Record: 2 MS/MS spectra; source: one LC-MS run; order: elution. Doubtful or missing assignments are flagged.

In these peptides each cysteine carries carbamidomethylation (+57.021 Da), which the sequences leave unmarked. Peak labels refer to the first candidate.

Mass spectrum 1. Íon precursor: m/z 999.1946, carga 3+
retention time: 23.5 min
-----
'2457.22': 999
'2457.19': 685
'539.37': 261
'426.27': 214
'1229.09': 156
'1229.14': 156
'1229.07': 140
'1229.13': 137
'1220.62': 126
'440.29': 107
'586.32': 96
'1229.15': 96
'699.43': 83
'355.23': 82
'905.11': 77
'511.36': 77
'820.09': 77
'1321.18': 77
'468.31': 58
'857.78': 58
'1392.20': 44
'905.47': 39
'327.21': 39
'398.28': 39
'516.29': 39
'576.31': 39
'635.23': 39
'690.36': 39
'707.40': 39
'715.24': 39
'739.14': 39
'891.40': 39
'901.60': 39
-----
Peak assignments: y6 (586.32) | y11^2+ (576.31) | y24 (2457.19) | y24^2+ (1229.09) | y26^2+ +AL (1321.18) | y28^2+ +AA (1392.20) | b4 (355.23) | b5 +A (426.27) | a5 (398.28)
Assignment: IVAAALPNSSSSQPSYLGTTVHDLPGVGTR - tentative

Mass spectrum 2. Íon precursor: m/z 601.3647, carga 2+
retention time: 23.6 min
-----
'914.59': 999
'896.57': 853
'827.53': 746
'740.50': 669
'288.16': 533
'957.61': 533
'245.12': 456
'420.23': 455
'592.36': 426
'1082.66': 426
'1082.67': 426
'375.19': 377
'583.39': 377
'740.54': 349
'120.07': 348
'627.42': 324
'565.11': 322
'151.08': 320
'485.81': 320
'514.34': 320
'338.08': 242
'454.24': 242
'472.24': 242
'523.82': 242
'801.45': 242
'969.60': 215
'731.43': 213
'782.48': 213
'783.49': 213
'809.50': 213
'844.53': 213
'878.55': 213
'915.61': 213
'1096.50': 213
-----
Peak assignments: none made
Assignment: unknown

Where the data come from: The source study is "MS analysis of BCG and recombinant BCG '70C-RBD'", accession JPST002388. The sample: organism: Mycobacterium bovis BCG; medium: Sauton medium; extract: SDS-PAGE gel band, in-gel trypsin digest. Cleavage enzyme: trypsin. Acquired on TripleTOF 5600.